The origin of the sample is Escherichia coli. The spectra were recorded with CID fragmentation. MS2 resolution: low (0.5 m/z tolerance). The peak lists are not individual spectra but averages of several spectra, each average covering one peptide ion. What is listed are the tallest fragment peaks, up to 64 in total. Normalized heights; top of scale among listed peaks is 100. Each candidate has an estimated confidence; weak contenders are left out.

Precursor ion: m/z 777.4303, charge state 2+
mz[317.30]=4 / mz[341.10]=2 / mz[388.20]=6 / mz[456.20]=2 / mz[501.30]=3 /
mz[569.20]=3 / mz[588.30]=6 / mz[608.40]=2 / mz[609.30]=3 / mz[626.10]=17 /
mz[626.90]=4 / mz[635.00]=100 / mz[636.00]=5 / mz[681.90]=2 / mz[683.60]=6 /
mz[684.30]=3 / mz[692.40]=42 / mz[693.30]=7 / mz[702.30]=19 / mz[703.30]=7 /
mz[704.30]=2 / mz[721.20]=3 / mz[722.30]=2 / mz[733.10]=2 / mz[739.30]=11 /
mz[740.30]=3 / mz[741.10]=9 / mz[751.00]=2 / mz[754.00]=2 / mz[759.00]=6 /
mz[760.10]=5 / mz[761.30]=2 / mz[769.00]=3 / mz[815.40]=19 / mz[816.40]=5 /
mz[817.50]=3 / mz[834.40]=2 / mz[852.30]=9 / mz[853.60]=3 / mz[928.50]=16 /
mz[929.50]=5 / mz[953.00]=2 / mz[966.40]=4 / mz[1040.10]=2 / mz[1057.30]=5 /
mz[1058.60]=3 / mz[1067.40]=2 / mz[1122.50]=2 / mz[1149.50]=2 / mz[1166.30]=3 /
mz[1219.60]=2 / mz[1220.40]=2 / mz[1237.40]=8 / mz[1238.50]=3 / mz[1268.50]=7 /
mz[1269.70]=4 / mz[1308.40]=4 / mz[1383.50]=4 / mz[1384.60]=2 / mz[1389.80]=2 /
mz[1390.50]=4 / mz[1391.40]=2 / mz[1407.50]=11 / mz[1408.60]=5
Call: GIDPNELLNSLAAVK - almost certain, 99%
PTMs: none
Explained intensity: 76%
Bonds covered: 10 of 14
Organism: Escherichia coli
Stretches of unproven order: G1-I2, P4-E6, A13-V14
Marked peaks: 317.30 is y3+, 388.20 is y4+, 501.30 is y5+, 588.30 is y6+, 702.30 is y7+, 815.40 is y8+, 928.50 is y9+, 1268.50 is y12+, 635.00 is y12++, 1383.50 is y13+, 692.40 is y13++, 626.10 is b6+, 739.30 is b7+, 852.30 is b8+, 966.40 is b9+, 1237.40 is b12+, 1407.50 is b14+, 684.30 is y7-H2O+, 609.30 is b6-NH3+, 721.20 is b7-H2O+, 834.40 is b8-H2O+, 1149.50 is b11-NH3+, 1219.60 is b12-H2O+, 626.90 is b6+ M+1, 703.30 is y7+ M+1, 740.30 is b7+ M+1, 816.40 is y8+ M+1, 929.50 is y9+ M+1, 1238.50 is b12+ M+1, 1269.70 is y12+ M+1, 1384.60 is y13+ M+1, 1408.60 is b14+ M+1